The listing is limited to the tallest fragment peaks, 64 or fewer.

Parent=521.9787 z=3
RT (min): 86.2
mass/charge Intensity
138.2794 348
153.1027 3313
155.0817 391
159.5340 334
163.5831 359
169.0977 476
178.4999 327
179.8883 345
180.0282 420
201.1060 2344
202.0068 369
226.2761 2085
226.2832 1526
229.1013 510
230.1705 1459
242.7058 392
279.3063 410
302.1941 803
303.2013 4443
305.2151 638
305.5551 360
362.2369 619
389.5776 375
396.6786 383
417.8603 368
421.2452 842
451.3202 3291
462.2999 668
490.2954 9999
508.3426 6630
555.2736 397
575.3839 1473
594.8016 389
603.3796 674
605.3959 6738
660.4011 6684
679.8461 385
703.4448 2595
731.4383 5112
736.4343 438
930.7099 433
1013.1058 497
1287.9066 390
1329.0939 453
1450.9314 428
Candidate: [+304.2071]-GQIGAPMPGK[+304.2071], 0.99
PTMs: a TMTpro tag on the N-terminus and a TMTpro tag on K10 | Elemental formula: C57[13C]14H120N14[15N]4O18S | Calculated monoisotopic mass: 1562.9100 Da | Precursor mass error: +2.7 ppm | Share of listed intensity explained: 75% | Bonds covered: 9 of 9 | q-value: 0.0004
Annotation: 155.0817 = PG internal; 169.0977 = AP internal; 201.1060 = PM-CO internal; 229.1013 = PM internal; 303.2013 = y3^2; 305.2151 = whole tag; 362.2369 = b1; 451.3202 = y1; 462.2999 = a2; 490.2954 = b2; 508.3426 = y2; 575.3839 = a3; 603.3796 = b3; 605.3959 = y3; 660.4011 = b4; 703.4448 = a5; 731.4383 = b5; 736.4343 = y4

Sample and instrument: The sample was taken from Rattus norvegicus. Sample conditions: material: whole brain. The proteins had been digested by trypsin. Data were collected with HCD fragmentation on Orbitrap Fusion.